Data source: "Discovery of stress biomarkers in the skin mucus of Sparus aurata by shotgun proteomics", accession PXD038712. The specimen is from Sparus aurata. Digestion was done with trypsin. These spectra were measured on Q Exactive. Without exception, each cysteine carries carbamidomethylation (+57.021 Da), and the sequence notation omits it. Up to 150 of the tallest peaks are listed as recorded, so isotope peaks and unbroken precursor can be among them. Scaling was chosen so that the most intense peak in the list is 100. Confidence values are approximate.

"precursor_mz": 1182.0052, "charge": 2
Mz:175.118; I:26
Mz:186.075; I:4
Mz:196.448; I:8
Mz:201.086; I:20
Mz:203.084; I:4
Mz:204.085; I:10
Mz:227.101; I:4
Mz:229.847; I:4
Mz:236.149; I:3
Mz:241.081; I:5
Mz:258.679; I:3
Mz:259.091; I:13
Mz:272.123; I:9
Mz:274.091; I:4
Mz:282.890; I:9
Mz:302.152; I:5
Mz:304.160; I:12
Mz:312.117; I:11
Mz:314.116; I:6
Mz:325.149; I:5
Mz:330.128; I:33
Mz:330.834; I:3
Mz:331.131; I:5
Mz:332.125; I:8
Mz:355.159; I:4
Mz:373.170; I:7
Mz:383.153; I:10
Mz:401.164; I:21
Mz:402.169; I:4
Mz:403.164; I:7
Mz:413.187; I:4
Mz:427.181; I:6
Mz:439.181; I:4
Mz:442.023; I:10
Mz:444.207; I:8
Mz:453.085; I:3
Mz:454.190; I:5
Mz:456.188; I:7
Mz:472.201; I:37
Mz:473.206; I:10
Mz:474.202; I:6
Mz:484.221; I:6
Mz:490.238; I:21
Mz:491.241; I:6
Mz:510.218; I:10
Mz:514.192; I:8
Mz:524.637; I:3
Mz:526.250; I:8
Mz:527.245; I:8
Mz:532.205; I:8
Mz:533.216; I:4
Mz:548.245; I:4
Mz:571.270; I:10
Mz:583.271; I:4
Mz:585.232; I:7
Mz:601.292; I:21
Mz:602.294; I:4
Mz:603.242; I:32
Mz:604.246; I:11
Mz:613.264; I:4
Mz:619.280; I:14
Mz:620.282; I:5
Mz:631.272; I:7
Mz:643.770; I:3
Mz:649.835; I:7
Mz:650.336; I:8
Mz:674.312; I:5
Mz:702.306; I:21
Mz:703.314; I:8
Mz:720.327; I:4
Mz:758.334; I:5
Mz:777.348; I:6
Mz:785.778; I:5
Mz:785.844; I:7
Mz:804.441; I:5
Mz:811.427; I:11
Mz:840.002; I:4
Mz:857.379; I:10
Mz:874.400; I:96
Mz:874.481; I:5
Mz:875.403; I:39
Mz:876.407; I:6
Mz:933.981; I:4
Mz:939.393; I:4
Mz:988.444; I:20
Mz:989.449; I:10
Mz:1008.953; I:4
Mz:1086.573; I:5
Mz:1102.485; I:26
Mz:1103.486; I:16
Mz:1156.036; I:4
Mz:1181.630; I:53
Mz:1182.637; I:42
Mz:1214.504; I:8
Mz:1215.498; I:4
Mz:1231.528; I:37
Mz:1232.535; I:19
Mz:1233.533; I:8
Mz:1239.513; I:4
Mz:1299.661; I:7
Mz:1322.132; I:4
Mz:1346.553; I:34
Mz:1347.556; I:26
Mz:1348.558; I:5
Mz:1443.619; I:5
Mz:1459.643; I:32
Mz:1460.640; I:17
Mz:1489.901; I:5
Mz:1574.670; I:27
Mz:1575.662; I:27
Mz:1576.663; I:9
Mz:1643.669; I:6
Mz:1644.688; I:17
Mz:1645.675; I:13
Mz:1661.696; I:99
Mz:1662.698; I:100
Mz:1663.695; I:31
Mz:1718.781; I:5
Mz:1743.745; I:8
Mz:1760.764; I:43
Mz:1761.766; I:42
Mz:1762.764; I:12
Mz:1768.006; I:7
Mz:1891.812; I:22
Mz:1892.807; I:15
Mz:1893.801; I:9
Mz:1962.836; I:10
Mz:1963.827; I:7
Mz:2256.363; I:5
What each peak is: {"1662.698": "y14 13C", "1661.696": "y14", "874.400": "y7", "1760.764": "y15", "1761.766": "y15 13C", "875.403": "y7 13C", "472.201": "b5", "1231.528": "y10", "1346.553": "y11", "330.128": "int(AEE)", "603.242": "b6", "1459.643": "y12", "1663.695": "y14 13C2", "1574.670": "y13", "1575.662": "y13 13C", "175.118": "y1", "1347.556": "y11 13C", "1102.485": "y9", "1891.812": "y16", "490.238": "y3", "702.306": "b7", "401.164": "b4", "201.086": "int(AE)", "988.444": "y8", "1232.535": "y10 13C", "1460.640": "y12 13C", "1103.486": "y9 13C", "1892.807": "y16 13C", "619.280": "y4", "259.091": "int(EE)", "304.160": "y2", "1762.764": "y15 13C2", "604.246": "b6 13C", "312.117": "int(AEE-H2O)", "473.206": "b5 13C", "989.449": "y8 13C", "1962.836": "y17", "383.153": "b4-H2O", "857.379": "y7-NH3", "272.123": "b3", "1893.801": "y16 13C2", "1576.663": "y13 13C2", "1233.533": "y10 13C2", "332.125": "int(EAM)", "1743.745": "y15-NH3", "1214.504": "y10-NH3", "703.314": "b7 13C", "444.207": "a5", "373.170": "a4", "585.232": "b6-H2O", "1963.827": "y17 13C", "777.348": "y6", "1643.669": "b16", "314.116": "int(EAM-H2O)", "491.241": "y3 13C", "876.407": "y7 13C2", "1348.558": "y11 13C2", "241.081": "int(EE-H2O)", "454.190": "b5-H2O", "620.282": "y4 13C", "331.131": "int(AEE) 13C", "674.312": "a7", "302.152": "int(AMV)", "1215.498": "y10-NH3 13C", "402.169": "b4 13C", "720.327": "y5", "203.084": "int(AM)"}
Matches:
1. AAEEAMVSDLDENNPGTEWER (confidence 0.99)
Modifications: none
Mass error: -2.6 ppm
Intensity explained: 73%
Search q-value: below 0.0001
Taxon: Sparus aurata
Measured neutral mass: 2361.996 Da
Residues whose order the peaks leave open: A1-E3